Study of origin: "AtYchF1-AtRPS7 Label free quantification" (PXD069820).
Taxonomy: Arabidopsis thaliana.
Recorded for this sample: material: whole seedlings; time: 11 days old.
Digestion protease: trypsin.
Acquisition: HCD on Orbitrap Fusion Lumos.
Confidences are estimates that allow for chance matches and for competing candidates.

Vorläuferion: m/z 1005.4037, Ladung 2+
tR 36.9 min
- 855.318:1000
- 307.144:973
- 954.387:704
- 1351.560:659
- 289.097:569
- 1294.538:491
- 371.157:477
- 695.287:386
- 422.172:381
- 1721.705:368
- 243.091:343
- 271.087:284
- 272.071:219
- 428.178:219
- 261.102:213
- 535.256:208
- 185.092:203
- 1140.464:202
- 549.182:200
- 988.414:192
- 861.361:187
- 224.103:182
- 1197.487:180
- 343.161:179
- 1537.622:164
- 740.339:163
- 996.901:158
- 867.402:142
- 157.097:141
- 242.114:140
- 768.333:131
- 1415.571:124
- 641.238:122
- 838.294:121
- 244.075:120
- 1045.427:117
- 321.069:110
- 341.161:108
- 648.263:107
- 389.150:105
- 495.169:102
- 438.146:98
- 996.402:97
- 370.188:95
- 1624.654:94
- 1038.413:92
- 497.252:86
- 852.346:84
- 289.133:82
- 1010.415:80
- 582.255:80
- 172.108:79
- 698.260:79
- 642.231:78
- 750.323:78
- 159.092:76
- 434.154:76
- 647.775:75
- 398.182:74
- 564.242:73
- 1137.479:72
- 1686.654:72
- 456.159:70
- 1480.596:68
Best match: QC(+57.02)PSGEGPGWVC(+57.02)C(+57.02)LDC(+57.02)K, very strong, 99%
PTMs: carbamidomethylation on C2, carbamidomethylation on C12, carbamidomethylation on C13 and carbamidomethylation on C16
Theoretical neutral mass: 2008.7900 Da
Error: +1.4 ppm
Cleavages seen: 14 of 16
Residues whose order the peaks leave open: Q1-C2, C16-K17
Fragment matches: 157.097 -> internal PS-28 | 159.092 -> imm. W | 185.092 -> internal PS | 224.103 -> internal PSG-18 | 242.114 -> internal PSG | 261.102 -> a2 | 271.087 -> b2-18 | 272.071 -> b2-17 | 289.097 -> b2 | 289.133 -> y2-18 | 307.144 -> y2 | 321.069 -> internal C(+57.02)C(+57.02) | 341.161 -> internal PGW | 371.157 -> internal PSGE | 389.150 -> internal C(+57.02)LD | 398.182 -> internal GPGW | 422.172 -> y3 | 428.178 -> internal PSGEG | 434.154 -> internal C(+57.02)C(+57.02)L | 456.159 -> b4-17 | 535.256 -> y4 | 549.182 -> internal C(+57.02)C(+57.02)LD | 641.238 -> b6-18 | 647.775 -> y10^2 | 695.287 -> y5 | 698.260 -> b7-18 | 838.294 -> y6-17 | 855.318 -> y6 | 861.361 -> y15^2 | 954.387 -> y7 | 996.402 -> prec-18^2 | 996.901 -> prec-18^2 isotope | 1038.413 -> b10-18 | 1137.479 -> b11-18 | 1140.464 -> y8 | 1197.487 -> y9 | 1294.538 -> y10 | 1351.560 -> y11 | 1480.596 -> y12 | 1537.622 -> y13 | 1624.654 -> y14 | 1721.705 -> y15